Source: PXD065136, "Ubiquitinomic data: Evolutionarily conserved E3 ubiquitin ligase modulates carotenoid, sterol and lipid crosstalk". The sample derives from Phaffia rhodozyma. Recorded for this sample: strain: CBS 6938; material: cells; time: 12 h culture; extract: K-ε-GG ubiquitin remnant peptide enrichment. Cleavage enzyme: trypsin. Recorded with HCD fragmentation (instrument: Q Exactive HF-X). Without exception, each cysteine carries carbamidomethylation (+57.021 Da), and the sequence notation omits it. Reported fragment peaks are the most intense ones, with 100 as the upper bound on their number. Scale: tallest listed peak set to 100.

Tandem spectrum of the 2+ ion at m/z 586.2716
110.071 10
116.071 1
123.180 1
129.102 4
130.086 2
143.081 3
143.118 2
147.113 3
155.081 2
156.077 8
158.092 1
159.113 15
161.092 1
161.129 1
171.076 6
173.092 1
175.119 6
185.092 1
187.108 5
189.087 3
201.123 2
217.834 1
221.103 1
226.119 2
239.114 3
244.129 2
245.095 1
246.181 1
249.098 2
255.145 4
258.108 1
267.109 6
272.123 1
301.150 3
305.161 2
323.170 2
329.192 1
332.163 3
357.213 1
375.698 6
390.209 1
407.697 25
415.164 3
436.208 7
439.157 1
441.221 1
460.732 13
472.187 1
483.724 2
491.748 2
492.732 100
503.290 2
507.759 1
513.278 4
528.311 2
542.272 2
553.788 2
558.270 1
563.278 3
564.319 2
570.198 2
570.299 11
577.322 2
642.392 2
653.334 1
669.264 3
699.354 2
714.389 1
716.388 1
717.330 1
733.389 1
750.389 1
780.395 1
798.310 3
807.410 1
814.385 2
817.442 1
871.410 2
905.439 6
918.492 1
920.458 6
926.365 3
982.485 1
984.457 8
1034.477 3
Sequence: HEGDMVEQVK
Probability: 90%
Other contenders: none close
Monoisotopic mass: 1170.5339 Da
Error: -4.5 ppm
Share of listed intensity explained: 14%
Cleavages seen: 8 of 9
Annotation: 147.113 -> y1 +K, 246.181 -> y2 +V, 733.389 -> y6, 905.439 -> y8 +GD, 1034.477 -> y9 +E, 267.109 -> b2 +HE, 439.157 -> b4 +GD, 570.198 -> b5 +M, 669.264 -> b6 +V, 798.310 -> b7 +E, 926.365 -> b8 +Q, 129.102 -> y1-18, 130.086 -> y1-17, 357.213 -> y3-17, 249.098 -> b2-18, 239.114 -> a2, 110.071 -> immonium H